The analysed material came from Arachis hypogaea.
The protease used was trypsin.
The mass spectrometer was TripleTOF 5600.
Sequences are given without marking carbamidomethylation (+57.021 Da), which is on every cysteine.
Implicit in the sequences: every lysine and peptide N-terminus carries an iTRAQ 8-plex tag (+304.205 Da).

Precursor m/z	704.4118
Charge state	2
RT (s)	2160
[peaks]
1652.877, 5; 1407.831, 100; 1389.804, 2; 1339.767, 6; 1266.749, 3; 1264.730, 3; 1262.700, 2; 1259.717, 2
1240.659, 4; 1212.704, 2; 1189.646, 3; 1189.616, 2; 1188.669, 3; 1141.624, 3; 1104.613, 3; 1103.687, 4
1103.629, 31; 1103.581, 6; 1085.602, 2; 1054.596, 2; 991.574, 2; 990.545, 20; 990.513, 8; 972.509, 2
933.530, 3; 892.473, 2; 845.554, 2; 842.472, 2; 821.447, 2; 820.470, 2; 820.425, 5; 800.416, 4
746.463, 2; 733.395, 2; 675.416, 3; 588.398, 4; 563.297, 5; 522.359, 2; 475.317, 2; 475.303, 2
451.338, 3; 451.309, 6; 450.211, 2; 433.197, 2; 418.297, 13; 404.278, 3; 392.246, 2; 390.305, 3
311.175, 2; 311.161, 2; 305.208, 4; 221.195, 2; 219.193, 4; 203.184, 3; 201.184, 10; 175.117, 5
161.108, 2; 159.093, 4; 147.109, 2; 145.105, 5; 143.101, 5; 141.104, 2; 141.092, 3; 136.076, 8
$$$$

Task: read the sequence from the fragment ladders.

The precursor's neutral mass is 1406.809 Da, given m/z 704.4118 and charge 2+.

Start at 19.018 (water plus a proton) and follow the y series from the C-terminus:
y1 175.117: +156.099 = R
y(n) 450.211: +275.094 = maybe M(+15.99) + Q; order not shown
y(n) 563.297: +113.086 = L/I
y(n) 733.395: +170.098 = maybe A + V, or G + L/I; order not shown
y(n) 820.425: +87.030 = S
y(n) 990.545: +170.120 = maybe A + V, or G + L/I; order not shown
Beyond the last y ion, up to the whole peptide (MH+): 417.27 = L/I with the terminal +304.21

b ladder as read from the N-terminus, with a proton (1.007) as the base:
b1 418.297: +417.290 = L/I with the terminal +304.21
b2 475.317: +57.020 = G
b3 588.398: +113.081 = L/I
b5 746.463: +158.065 = maybe A + S, or G + T; order not shown

b 746.463 plus y 733.395 differs from the neutral mass plus two protons by 71.03 = A
b 746.463 plus y 563.297 differs from the neutral mass plus two protons by 99.06 = V

These steps get as far as LGLSAVL[275.094 Da]R, leaving the gaps open. I and L are not distinguished.

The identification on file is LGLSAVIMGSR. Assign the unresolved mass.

Gap 275.094 -> MGS (275.094)
Whole peptide: calculated 1406.822 Da, measured 1406.809.

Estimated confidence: almost certain, 99%
Interpreted peaks: 175.117 is y1 | 390.305 is a1 | 418.297 is b1 | 450.211 is y4 | 475.317 is b2 | 563.297 is y5 | 588.398 is b3 | 733.395 is y7 | 746.463 is b5 | 820.425 is y8 | 845.554 is b6 | 933.530 is y9 | 990.545 is y10 | 1407.831 is precursor